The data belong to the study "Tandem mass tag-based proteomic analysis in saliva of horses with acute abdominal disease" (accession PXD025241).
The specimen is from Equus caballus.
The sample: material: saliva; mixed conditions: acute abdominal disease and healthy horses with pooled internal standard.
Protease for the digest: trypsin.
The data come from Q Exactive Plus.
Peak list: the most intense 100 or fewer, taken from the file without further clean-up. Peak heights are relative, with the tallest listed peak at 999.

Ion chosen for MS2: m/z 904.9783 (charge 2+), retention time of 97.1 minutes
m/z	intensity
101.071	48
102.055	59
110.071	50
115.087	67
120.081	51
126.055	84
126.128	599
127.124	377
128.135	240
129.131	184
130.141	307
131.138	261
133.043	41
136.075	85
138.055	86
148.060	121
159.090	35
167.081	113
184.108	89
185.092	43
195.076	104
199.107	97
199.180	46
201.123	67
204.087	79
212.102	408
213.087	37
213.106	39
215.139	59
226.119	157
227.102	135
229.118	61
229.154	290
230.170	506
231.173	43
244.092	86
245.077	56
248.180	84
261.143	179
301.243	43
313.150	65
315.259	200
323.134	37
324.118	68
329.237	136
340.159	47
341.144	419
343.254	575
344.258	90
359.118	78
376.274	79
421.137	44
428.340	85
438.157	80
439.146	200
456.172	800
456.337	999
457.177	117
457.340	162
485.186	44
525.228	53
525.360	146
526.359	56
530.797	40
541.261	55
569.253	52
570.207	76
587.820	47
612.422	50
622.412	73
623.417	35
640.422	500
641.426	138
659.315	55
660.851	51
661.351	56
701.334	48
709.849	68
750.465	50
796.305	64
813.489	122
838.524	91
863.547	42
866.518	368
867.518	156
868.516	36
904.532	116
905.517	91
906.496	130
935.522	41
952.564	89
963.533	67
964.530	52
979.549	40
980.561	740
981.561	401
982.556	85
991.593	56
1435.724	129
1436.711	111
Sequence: (+229.16)-IIPSPENPNEDILE
Estimated confidence: near certain
Theoretical neutral mass: 1807.9406 Da; Intensity explained: 65%; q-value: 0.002; Cleavage: one end was not made by the enzyme; Stretches of unproven order: P3-S4, P5-E6, P8-D11
Fragment assignments: 456.337: b2 | 456.172: int PNED | 980.561: b7 | 126.128: reporter | 343.254: b1 | 230.170: whole tag | 640.422: b4 | 341.144: int PEN | 981.561: b7 isotope | 127.124: reporter | 866.518: b6 | 130.141: reporter | 131.138: reporter | 128.135: reporter | 315.259: a1 | 129.131: reporter | 261.143: y2 | 457.340: b2 isotope | 867.518: b6 isotope | 641.426: b4 isotope | 1435.724: b11 | 148.060: y1 | 457.177: int PNED isotope | 838.524: a6 | 344.258: b1 isotope | 952.564: a7 | 428.340: a2 | 359.118: int NED | 622.412: b4-H2O | 963.533: b7-NH3 | 102.055: imm(E) | 525.228: int PSPEN | 569.253: int PNEDI | 964.530: b7-NH3 isotope | 231.173: whole tag isotope | 323.134: int PEN-H2O | 868.516: b6 2nd isotope | 623.417: b4-H2O isotope